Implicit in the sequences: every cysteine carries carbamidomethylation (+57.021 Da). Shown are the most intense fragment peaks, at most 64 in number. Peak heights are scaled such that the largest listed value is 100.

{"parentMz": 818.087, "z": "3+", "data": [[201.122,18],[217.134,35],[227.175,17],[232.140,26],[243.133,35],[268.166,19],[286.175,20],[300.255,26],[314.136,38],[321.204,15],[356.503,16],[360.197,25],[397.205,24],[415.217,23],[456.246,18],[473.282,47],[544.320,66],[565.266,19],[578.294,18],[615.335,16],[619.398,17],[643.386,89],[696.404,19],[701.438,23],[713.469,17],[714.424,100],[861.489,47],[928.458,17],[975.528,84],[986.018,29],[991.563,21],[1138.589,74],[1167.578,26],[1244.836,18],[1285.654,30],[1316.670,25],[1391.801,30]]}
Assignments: int(LS) (201.122); y2 (232.140); int(EL) (243.133); b3-H2O (268.166); b3 (286.175); int(PTD) (314.136); y3 (360.197); b4-H2O (397.205); b4 (415.217); y4 (473.282); y5 (544.320); b6 (615.335); y6 (643.386); y7 (714.424); y8 (861.489); b9 (928.458); y9 (975.528); y10 (1138.589); b12 (1167.578); y11 (1285.654)
Suggested sequence: ALTELSPTDPAAFYNFAVALQGR
Assignment confidence: confident, 99%
Runners-up: none in contention
PTMs: none
Formula: C112H170N28O34
Monoisotopic mass: 2451.2434 Da
Explained intensity: 69%
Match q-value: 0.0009
Neutral mass: 2451.239 Da
Residues whose order the peaks leave open: A1-T3, L5-S6, P7-D9, P10-A12, G22-R23

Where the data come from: The study covers Synechococcus sp. and Picosynechococcus sp. PCC 7002. Experimental condition: strain: PCC 7002; material: cells; medium: A+ medium, 37 °C, continuous light; treatment: biotin-phenol 2.5 mM 30 min then H2O2 10 mM 1 min (APEX2 labelling); extract: streptavidin enrichment of biotinylated proteins, on-bead trypsin digest. Proteolytic enzyme: trypsin. Instrument = Q Exactive HF-X. Where isotope peaks gave a fragment's charge, it was converted to its singly charged m/z.